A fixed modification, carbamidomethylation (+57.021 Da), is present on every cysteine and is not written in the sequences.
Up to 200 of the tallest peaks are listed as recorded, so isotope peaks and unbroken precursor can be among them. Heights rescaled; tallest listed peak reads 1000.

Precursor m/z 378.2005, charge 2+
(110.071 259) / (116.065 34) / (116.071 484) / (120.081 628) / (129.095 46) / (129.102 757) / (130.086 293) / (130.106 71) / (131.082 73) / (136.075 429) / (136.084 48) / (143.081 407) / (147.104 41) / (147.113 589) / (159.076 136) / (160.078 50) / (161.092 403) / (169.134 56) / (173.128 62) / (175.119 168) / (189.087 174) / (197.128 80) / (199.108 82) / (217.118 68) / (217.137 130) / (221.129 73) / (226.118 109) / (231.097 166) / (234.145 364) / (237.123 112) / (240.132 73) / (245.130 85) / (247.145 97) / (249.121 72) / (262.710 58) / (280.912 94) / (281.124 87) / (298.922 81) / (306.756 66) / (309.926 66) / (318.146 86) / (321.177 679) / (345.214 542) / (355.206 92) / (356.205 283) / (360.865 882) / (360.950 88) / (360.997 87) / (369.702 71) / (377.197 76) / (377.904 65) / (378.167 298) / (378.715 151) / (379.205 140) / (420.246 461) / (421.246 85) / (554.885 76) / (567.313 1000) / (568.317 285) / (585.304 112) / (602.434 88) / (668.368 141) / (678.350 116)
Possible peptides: {"STFVSSK": "almost certain, 99%"}
Mods: none
Molecular formula: C33H54N8O12
Theoretical neutral mass: 754.3861 Da
Precursor mass error: +0.4 ppm
Order not shown by the fragments: S1-T2
Peak assignments: 120.08 imm. F, 129.10 y1-H2O, 130.09 y1-NH3, 130.11 y1-H2O iso1, 147.11 y1, 161.09 a2, 189.09 b2, 217.12 y2-NH3, 221.13 internal TF-CO, 234.15 y2, 247.15 internal FV, 249.12 internal TF, 318.15 b3-H2O, 321.18 y3, 420.25 y4, 421.25 y4 iso1, 567.31 y5, 568.32 y5 iso1

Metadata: Sample organism: Homo sapiens. Fragmentation type: HCD.